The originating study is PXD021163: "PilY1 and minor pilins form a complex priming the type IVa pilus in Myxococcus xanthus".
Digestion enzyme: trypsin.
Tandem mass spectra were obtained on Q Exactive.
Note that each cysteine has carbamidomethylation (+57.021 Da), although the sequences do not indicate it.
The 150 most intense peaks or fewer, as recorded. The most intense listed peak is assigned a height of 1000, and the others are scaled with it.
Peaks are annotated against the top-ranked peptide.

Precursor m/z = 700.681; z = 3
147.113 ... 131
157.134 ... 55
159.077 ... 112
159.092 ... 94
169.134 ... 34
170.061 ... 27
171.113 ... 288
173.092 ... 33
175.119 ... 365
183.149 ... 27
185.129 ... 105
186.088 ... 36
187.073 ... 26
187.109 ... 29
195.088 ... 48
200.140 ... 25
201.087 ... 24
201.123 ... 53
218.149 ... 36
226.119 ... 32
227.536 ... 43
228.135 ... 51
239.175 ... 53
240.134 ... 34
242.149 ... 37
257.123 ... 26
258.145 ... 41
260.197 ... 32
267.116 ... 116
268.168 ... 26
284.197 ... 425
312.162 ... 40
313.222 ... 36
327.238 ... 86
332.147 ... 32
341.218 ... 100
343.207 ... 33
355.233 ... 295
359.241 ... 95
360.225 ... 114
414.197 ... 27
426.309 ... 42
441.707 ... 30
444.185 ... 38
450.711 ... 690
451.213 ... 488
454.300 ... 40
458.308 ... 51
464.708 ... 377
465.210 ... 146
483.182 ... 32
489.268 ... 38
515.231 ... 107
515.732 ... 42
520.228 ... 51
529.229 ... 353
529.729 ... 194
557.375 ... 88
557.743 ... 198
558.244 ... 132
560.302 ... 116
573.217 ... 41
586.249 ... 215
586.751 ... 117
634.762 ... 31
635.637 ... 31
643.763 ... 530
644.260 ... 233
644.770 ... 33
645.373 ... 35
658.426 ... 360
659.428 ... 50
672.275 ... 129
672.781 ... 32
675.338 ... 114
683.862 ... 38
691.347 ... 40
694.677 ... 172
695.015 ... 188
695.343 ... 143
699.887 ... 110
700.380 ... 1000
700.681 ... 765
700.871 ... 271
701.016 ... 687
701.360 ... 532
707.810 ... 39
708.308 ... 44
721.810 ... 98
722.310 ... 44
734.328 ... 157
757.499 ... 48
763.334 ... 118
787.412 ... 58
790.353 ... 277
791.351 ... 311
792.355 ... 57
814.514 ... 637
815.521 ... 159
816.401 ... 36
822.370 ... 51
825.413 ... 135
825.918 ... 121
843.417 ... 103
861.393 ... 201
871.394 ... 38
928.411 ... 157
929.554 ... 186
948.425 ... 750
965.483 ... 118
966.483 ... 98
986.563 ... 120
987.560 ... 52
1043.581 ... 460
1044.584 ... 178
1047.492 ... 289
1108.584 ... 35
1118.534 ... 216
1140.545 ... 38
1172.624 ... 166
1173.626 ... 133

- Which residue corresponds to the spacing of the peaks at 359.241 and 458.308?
  gap=99.067; residue=valine (V); residue mass=99.068

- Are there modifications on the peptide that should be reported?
  No modification to report.

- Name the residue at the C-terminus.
  Arginine (R).

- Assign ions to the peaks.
  175.119  y1 +R
359.241  y3 +AL
458.308  y4 +V
557.375  y5 +V
658.426  y6 +T
757.499  y7 +V
814.514  y8 +G
929.554  y9 +D
986.563  y10 +G
1043.581  y11 +G
1172.624  y12 +E
683.862  y14 2+ +GH
825.413  y17 2+ +PGE
734.328  b6
791.351  b7 +G
928.411  b8 +H
464.708  b8 2+
529.229  b9 2+ +E
557.743  b10 2+ +G
586.249  b11 2+ +G
643.763  b12 2+ +D
672.275  b13 2+ +G
721.810  b14 2+ +V
871.394  b17 2+ +TVV
675.338  y14-NH3 2+
816.401  y17-H2O 2+
520.228  b9-H2O 2+
634.762  b12-H2O 2+
763.334  b15-H2O 2+
267.116  a2
694.677  p-H2O 3+
700.681  p 3+
157.134  int. AL-CO
159.077  int. GE-CO
171.113  int. VA
185.129  int. AL
187.073  int. GE
195.088  int. GH
201.123  int. VT
240.134  int. GVT-H2O
258.145  int. GVT
284.197  int. VAL
465.210  b8 2+ 13C
529.729  b9 2+ 13C
558.244  b10 2+ 13C
586.751  b11 2+ 13C
644.260  b12 2+ 13C
659.428  y6 13C
672.781  b13 2+ 13C
695.015  p-H2O 3+ 13C
701.016  p 3+ 13C
722.310  b14 2+ 13C
792.355  b7 13C
815.521  y8 13C
825.918  y17 2+ 13C
987.560  y10 13C
1044.584  y11 13C
1173.626  y12 13C

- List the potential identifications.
  MYRPGEGHEGGDGVTVVALR (confidence 99%)

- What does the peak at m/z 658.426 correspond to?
  The ion at m/z 658.426 is y6, corresponding to the last 6 residues (TVVALR), charge 1+.

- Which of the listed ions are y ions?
  y1, y3, y4, y5, y6, y7, y8, y9, y10, y11, y12, y14 and y17.

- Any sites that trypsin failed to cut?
  The peptide contains none.

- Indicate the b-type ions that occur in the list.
  b6, b7, b8, b9, b10, b11, b12, b13, b14 and b17.